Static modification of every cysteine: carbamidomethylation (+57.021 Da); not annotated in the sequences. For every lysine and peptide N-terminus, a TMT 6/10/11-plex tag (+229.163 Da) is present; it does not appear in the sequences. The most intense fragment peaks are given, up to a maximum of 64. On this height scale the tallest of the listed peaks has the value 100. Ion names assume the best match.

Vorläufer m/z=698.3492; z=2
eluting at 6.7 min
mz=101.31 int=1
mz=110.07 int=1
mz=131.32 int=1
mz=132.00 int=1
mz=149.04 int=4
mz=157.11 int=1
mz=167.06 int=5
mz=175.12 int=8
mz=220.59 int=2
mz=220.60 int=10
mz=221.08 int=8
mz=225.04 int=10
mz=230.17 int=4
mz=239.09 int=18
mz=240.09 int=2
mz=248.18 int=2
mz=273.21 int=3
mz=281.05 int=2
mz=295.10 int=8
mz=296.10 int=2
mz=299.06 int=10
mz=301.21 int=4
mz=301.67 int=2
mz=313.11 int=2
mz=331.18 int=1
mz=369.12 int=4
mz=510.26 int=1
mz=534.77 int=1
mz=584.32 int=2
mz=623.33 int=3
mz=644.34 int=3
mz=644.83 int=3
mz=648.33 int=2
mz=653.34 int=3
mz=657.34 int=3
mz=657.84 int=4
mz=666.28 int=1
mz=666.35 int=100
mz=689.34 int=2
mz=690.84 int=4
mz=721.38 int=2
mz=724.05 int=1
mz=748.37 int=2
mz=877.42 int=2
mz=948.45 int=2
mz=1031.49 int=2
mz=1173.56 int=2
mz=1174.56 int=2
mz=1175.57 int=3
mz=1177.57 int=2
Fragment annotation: 110.07 (imm(H)), 157.11 (y1-H2O), 175.12 (y1), 230.17 (cleaved tag), 273.21 (a1), 301.21 (b1), 510.26 (y4), 584.32 (b4-CH4SO), 648.33 (b4), 666.35 (prec-CH4SO++), 689.34 (prec-H2O++), 721.38 (b5-CH4SO), 748.37 (y6), 877.42 (y7), 948.45 (y8), 1031.49 (b7-H2O)
Ranked matches: {"AM[+15.9949]AEHTYTAR": 0.90}
Mods: oxidation on M2
Precursor error: +1.7 ppm
Matched intensity: 51%
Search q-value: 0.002
Taxon: Oceanidesulfovibrio marinus
Measured neutral mass: 1394.684 Da
Order not shown by the fragments: H5-T6, Y7-A9

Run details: Origin (species): Oceanidesulfovibrio marinus. Recorded for this sample: run type: fraction series; strain: CS1; material: cells. The proteins were cleaved with trypsin. MS2 spectra: HCD, acquired on Q Exactive Plus.